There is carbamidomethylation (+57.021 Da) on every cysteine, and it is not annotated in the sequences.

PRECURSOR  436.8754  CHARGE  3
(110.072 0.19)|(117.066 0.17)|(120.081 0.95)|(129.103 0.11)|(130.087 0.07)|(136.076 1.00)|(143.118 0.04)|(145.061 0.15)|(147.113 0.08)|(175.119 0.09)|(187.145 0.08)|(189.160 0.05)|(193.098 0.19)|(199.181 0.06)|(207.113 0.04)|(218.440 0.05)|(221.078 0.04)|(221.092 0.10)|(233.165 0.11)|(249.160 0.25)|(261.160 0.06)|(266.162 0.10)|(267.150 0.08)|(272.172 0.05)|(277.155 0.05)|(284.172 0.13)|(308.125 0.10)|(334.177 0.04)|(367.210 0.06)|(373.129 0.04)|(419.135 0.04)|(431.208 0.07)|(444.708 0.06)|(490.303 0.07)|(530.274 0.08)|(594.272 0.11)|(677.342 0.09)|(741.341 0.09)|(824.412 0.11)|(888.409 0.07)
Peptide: SGYIFFYM(+15.99)HK
Estimated probability: 99%
Close rivals: none
Modifications: oxidation on M8 | Elemental formula: C64H85N13O15S | Theoretical neutral mass: 1307.6009 Da | Matched intensity: 86% | Bond coverage: 8 of 9 | Organism: Homo sapiens | Measured neutral mass: 1307.604 Da | Stretches of unproven order: S1-G2
Peaks accounted for:
  147.113 y1
  284.172 y2
  431.208 y3
  594.272 y4
  741.341 y5
  888.409 y6
  444.708 y6^2
  145.061 b2
  308.125 b3
  129.103 y1-H2O
  130.087 y1-NH3
  266.162 y2-H2O
  367.210 y3-CH4SO
  530.274 y4-CH4SO
  677.342 y5-CH4SO
  824.412 y6-CH4SO
  117.066 a2
  193.098 internal GY-CO
  221.092 internal GY
  233.165 internal IF-CO
  249.160 internal YI-CO
  261.160 internal IF
  277.155 internal YI
  334.177 internal GYI
  110.072 H immonium
  120.081 F immonium
  136.076 Y immonium

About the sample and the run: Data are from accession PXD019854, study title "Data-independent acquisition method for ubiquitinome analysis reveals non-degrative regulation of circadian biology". The sample was obtained from Homo sapiens. Experimental condition: strain: U2OS; material: cells; treatment: MG132 (proteasome inhibitor); dose: 10 µM; time: 4 h; medium: DMEM with 10% fetal bovine serum; extract: diGly (K-ε-GG) antibody enrichment; fraction: pool P2. Digestion was done with trypsin. Tandem mass spectra were obtained on Q Exactive by means of HCD fragmentation.